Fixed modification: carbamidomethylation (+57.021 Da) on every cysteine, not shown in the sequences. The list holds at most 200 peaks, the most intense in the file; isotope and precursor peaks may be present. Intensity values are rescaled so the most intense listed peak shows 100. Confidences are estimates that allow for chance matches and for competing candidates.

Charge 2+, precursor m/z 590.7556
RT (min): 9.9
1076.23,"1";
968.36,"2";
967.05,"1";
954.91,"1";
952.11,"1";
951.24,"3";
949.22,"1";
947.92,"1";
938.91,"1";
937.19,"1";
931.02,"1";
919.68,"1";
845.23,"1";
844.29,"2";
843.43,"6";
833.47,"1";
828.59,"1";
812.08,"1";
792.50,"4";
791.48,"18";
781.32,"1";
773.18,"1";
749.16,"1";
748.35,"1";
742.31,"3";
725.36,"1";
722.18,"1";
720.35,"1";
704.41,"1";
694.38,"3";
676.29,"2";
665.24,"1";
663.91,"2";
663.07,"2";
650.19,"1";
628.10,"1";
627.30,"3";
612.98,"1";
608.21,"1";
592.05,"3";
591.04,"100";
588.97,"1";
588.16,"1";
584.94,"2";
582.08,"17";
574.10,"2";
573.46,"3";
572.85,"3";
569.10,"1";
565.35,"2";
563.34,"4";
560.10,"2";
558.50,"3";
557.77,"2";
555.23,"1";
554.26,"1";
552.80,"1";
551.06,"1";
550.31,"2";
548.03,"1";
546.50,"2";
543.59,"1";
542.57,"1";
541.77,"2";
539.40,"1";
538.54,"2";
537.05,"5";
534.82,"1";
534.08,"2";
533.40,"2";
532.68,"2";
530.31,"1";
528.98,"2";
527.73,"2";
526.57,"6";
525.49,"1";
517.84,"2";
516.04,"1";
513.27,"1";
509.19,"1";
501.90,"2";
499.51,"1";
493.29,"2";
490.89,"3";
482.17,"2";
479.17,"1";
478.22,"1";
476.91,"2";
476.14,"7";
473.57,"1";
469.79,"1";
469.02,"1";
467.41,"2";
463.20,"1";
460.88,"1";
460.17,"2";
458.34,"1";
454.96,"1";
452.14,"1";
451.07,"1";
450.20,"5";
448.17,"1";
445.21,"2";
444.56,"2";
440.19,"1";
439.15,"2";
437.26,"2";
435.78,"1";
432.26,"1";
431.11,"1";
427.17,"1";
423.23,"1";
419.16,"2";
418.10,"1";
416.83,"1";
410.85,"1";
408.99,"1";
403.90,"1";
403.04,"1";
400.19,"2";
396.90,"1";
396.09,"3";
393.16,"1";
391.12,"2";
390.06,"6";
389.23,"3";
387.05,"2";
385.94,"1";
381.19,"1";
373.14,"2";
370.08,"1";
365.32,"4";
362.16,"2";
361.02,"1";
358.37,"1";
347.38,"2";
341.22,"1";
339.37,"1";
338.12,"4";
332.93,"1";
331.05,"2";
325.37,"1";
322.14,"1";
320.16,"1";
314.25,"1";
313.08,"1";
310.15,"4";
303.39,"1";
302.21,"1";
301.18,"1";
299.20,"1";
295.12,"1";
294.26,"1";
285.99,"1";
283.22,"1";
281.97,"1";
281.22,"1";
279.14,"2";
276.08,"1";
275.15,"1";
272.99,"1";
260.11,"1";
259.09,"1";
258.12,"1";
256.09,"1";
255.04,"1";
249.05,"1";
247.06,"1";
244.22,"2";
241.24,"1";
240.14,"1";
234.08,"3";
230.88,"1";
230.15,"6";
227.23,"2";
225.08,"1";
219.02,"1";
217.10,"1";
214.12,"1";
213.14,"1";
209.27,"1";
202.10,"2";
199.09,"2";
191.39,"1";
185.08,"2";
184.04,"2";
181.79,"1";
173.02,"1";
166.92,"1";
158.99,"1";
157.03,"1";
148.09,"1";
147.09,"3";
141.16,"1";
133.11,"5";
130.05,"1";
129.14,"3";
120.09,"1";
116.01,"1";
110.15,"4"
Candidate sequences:
1. NDCPEDFRK	99%
Monoisotopic mass: 1179.4979 Da; Explained intensity: 19%; Cleavages seen: 6 of 8; From protein: Terminal uridylyltransferase 4 (TUT4, Q5TAX3); Neutral mass: 1179.497 Da; Order not shown by the fragments: N1-D2, F7-R8
Labelled peaks: 120.09 immonium F; 129.14 y1-18; 147.09 y1; 202.10 a2; 230.15 b2; 362.16 a3; 373.14 b3-17; 390.06 b3; 391.12 b3 M+1; 450.20 y3; 451.07 y3 M+1; 476.14 y7(2+); 565.35 y4; 582.08 parent-18(2+); 694.38 y5; 791.48 y6; 792.50 y6 M+1; 951.24 y7; 952.11 y7 M+1

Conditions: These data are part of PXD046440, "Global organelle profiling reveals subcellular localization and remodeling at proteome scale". Species in the dataset: Homo sapiens and Human coronavirus OC43. The sample: strain: HEK293; material: cells. Digested with trypsin. The fragmentation method was HCD, and the measurements were made on Orbitrap Fusion Lumos. MS2 resolution: low (0.5 m/z tolerance).